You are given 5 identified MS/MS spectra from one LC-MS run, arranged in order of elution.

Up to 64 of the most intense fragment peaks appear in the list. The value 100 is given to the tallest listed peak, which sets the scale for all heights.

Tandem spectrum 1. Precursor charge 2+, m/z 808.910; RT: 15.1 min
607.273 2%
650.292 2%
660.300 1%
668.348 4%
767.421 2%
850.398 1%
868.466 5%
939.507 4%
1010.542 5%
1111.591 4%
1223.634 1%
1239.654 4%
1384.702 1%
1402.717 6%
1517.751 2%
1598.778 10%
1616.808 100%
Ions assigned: 668.348 = y5; 767.421 = y6 +V; 868.466 = y7 +T; 939.507 = y8 +A; 1010.542 = y9 +A; 1111.591 = y10 +T; 1239.654 = y11 +Q; 1402.717 = y12 +Y; 1517.751 = y13 +D; 607.273 = b5; 850.398 = b8 +AAT; 1384.702 = y12-H2O; 660.300 = b6-H2O; 1616.808 = precursor
Best match: VDYQTAATVHENLR
Assignment confidence: almost certain
Modifications: none

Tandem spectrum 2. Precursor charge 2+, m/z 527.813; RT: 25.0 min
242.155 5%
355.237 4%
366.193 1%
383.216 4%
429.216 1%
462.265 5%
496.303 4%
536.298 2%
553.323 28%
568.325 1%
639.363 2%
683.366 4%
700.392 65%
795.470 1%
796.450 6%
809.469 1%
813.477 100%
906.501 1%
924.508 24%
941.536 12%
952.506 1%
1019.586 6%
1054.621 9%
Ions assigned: 383.216 = y3 +HAR; 496.303 = y4 +L; 553.323 = y5 +G; 700.392 = y6 +F; 813.477 = y7 +L; 941.536 = y8 +Q; 355.237 = b3 +LQL; 809.469 = b7; 366.193 = y3-NH3; 536.298 = y5-NH3; 683.366 = y6-NH3; 796.450 = y7-NH3; 924.508 = y8-NH3; 1054.621 = precursor
Best match: LQLFGLHAR
Assignment confidence: almost certain
Modifications: none
Protein: ATP synthase F1, delta subunit (AM587_10004039, W2HKT2)
Taxon: Phytophthora nicotianae

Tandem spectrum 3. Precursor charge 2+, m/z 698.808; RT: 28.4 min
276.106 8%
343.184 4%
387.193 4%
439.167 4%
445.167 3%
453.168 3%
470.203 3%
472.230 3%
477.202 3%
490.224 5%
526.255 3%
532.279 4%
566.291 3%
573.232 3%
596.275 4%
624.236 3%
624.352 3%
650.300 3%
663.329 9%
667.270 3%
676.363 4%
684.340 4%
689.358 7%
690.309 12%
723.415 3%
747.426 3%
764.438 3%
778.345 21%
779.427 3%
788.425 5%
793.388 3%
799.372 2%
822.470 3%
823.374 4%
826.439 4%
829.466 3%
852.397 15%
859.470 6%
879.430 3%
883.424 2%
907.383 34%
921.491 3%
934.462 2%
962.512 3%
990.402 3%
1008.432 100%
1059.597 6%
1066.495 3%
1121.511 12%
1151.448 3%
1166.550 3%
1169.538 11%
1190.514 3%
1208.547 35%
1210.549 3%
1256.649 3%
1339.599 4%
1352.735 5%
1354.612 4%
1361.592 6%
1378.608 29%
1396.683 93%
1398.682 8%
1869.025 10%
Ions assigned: 532.279 = y4; 778.345 = y6 +DM; 907.383 = y7 +E; 1008.432 = y8 +T; 1121.511 = y9 +I; 1208.547 = y10 +S; 1339.599 = y11 +M; 276.106 = b3 +GMS; 490.224 = b5 +IT; 990.402 = y8-H2O; 1190.514 = y10-H2O; 596.275 = y10-NH3++; 472.230 = b5-H2O
Best match: GMSITEDMDEIR
Assignment confidence: almost certain
Modifications: none

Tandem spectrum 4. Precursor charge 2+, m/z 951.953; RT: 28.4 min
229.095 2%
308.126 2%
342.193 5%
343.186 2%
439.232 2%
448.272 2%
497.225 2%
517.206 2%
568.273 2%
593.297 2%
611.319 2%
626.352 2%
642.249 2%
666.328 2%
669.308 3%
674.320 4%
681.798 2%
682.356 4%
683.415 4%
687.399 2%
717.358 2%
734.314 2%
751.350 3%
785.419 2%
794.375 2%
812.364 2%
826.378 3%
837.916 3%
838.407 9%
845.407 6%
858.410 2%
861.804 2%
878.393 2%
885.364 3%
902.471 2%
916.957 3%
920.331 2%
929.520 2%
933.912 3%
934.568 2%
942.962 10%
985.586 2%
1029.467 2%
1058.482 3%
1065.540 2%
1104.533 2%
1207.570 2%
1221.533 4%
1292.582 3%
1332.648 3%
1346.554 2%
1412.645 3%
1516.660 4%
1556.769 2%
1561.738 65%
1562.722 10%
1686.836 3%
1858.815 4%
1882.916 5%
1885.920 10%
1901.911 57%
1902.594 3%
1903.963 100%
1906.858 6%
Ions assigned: 669.308 = y5; 1058.482 = y8 +QNF; 1221.533 = y9 +Y; 1292.582 = y10 +A; 1561.738 = y13 +PTA; 837.916 = y14++ +I; 229.095 = b2 +NN; 439.232 = b4 +IP; 611.319 = b6 +TA; 682.356 = b7 +A; 845.407 = b8 +Y; 593.297 = b6-H2O
Best match: NNIPTAAYQNFTEYEK
Assignment confidence: highly likely
Modifications: none

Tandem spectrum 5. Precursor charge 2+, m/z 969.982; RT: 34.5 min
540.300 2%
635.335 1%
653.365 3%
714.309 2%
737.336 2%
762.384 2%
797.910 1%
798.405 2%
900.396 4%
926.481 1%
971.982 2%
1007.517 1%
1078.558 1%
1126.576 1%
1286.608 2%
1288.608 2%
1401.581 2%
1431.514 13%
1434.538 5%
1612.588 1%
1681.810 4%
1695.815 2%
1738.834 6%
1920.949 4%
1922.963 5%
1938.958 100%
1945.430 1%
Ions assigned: 737.336 = y7; 900.396 = y8 +Y; 1126.576 = y10 +LI; 1286.608 = y11 +C[Carbamidomethyl]; 1681.810 = y15; 1738.834 = y16 +G; 653.365 = b7; 926.481 = b9 +C[Carbamidomethyl]L; 1938.958 = precursor
Best match: SLGPNAIC[Carbamidomethyl]LIYDSAETSK
Assignment confidence: highly likely
Modifications: carbamidomethylation on C8

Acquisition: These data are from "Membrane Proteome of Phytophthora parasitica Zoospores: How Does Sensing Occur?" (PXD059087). The biological source of the sample is Phytophthora nicotianae. Sample conditions: material: zoospore flagella membrane fraction; time: zoospore stage; medium: V8 liquid medium, then 2% water agar for 7 days, zoospores released in water; extract: membrane-enriched (Mem-PER), SDS-PAGE gel band in-gel tryptic digest. Protease for the digest: trypsin. Spectra from timsTOF Pro.